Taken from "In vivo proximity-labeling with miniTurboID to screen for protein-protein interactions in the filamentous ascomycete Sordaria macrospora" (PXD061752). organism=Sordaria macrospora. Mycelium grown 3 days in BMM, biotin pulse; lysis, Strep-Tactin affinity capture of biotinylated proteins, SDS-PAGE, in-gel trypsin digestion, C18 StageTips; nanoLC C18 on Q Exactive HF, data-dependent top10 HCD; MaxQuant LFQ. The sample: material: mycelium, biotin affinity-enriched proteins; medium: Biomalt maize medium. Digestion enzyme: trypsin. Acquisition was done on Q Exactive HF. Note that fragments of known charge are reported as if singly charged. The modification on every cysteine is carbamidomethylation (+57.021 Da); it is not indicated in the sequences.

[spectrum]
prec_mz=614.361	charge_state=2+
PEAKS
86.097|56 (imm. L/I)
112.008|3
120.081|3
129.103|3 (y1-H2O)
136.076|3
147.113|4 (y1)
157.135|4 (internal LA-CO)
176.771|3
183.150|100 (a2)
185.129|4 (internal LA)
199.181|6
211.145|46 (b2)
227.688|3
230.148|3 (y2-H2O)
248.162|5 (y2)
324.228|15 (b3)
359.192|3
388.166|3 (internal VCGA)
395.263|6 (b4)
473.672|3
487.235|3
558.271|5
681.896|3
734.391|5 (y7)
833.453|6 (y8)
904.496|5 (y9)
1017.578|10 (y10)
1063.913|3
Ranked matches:
* PILAVVCGAVTK | very high
Elemental formula: C55H98N14O15S; Calculated monoisotopic mass: 1226.7057 Da; Intensity explained: 87%; Bond coverage: 6 of 11; From protein: Biotin carboxylase (SMACR_09567, A0A8S8ZG96)